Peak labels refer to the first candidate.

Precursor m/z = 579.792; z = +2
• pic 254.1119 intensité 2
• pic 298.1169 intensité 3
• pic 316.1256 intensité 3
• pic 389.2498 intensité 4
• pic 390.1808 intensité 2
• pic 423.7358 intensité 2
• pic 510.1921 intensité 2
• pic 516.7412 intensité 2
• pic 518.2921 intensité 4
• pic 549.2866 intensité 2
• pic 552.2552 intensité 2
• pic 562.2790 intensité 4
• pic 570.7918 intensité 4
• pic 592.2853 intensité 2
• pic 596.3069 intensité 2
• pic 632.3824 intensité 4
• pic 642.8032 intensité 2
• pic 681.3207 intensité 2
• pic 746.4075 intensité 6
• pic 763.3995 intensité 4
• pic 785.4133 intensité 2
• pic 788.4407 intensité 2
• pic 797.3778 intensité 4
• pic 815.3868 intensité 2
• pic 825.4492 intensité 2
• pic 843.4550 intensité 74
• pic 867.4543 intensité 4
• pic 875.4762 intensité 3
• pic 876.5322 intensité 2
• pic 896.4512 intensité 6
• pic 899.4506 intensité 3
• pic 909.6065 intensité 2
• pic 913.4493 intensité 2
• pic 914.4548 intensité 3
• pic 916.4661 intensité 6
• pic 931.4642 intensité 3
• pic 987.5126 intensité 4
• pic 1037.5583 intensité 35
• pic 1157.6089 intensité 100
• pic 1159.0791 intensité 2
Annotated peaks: 389.2498 y(2) | 518.2921 y(3) | 746.4075 y(5) | 843.4550 y(6) | 316.1256 b(2) | 825.4492 y(6)-18 | 298.1169 b(2)-18 | 510.1921 b(4)-18 | 570.7918 precursor-18^2
Peptide: EWPDLEK[hydroxyisobutyryl]R - probable, 90%
Mods: hydroxyisobutyrylation on K7 | Bond coverage: 4 of 7 | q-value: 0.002 | Protein: 2-amino-3-carboxymuconate-6-semialdehyde decarboxylase (Acmsd, Q8R519) | Neutral mass: 1157.569 Da | Order not shown by the fragments: E1-W2, D4-L5, K7-R8

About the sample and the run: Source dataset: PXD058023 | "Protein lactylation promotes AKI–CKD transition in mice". Origin (species): Mus musculus. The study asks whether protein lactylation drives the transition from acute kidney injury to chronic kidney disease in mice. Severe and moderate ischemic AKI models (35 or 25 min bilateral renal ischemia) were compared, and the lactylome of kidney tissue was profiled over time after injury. Conditions of this sample: material: kidney. Digestion of the proteins employed trypsin. MS/MS acquired on timsTOF Pro. Fragment m/z values are singly charged equivalents where a charge could be assigned, and as recorded otherwise.